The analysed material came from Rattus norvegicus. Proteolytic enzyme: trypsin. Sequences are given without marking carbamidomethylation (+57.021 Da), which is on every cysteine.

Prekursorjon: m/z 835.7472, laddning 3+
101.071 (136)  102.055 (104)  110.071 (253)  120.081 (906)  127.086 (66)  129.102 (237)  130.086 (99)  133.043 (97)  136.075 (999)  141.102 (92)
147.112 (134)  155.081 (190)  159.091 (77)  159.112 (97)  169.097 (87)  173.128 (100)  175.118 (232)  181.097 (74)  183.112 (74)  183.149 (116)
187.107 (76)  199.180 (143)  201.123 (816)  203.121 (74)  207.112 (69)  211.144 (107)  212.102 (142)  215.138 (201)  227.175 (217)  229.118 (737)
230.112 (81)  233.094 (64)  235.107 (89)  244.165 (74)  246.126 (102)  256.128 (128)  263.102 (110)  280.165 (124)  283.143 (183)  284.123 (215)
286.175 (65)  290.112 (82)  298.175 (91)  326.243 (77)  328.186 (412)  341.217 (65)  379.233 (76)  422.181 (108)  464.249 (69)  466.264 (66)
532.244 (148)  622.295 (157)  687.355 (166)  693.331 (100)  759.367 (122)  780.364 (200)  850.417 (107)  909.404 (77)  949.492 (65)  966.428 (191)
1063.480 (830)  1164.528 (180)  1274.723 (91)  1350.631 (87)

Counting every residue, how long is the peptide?
24 residues in total.

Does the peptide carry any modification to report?
No, none.

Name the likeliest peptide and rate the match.
DIVMTQAPLSVSVTPGESASISCR
Estimated probability: 0.99

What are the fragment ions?
imm(Q) (101.071), imm(E) (102.055), imm(C(cam)) (133.043), y1 (175.118), a2 (201.123), b2 (229.118), int(TPG) (256.128), int(PLS-H2O) (280.165), int(PGE) (284.123), int(VSV) (286.175), int(PLS) (298.175), b3 (328.186), y3 (422.181), y10^2 (532.244), y5 (622.295), y6 (693.331), b7 (759.367), y7 (780.364), y8 (909.404), y9 (966.428), y10 (1063.480), y11 (1164.528), y13 (1350.631)

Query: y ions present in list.
y1, y3, y5, y6, y7, y8, y9, y10, y11 and y13.

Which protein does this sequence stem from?
Ig-like domain-containing protein (ENSRNOG00000066406, A0A8I6AI41), residues 1 to 24 (other genes whose proteins hold it: 2).